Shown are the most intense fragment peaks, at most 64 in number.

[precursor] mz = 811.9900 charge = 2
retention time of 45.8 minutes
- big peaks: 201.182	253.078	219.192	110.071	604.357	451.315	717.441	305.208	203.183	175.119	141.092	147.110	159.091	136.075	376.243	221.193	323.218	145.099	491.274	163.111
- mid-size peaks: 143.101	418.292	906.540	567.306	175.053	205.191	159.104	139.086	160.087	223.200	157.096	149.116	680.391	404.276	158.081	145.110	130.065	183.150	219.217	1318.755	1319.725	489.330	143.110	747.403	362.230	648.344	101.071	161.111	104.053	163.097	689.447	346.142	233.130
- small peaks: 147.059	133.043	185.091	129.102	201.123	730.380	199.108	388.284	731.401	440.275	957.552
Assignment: [iTRAQ8plex]-GELLPMINK[iTRAQ8plex] (prob. 95%)
Mods: an iTRAQ 8-plex tag on the N-terminus and an iTRAQ 8-plex tag on K9
Elemental formula: C59[13C]14H127N17[15N]2O19S
Theoretical neutral mass: 1621.9687 Da
Mass error: -2.0 ppm
Intensity explained: 19%
Backbone bonds with an ion: 5 of 8
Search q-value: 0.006
From protein: thioredoxin-disulfide reductase (NADPH) (C7M84_005499, A0A3R7N326)
Location: 98-106
Species: Penaeus vannamei
Neutral mass: 1621.965 Da
Residues the ladder does not order: P5-N8
Ions assigned: 604.357 -> b3, 451.315 -> y1, 717.441 -> b4, 305.208 -> cleaved tag, 491.274 -> b2, 906.540 -> y5, 362.230 -> b1, 104.053 -> Imm-M, 689.447 -> a4

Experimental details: Species sampled: Penaeus vannamei. Experimental condition: material: hepatopancreas; treatment: white spot syndrome virus infection; time: 12 h post infection. The protease used was trypsin. Measured on Q Exactive HF.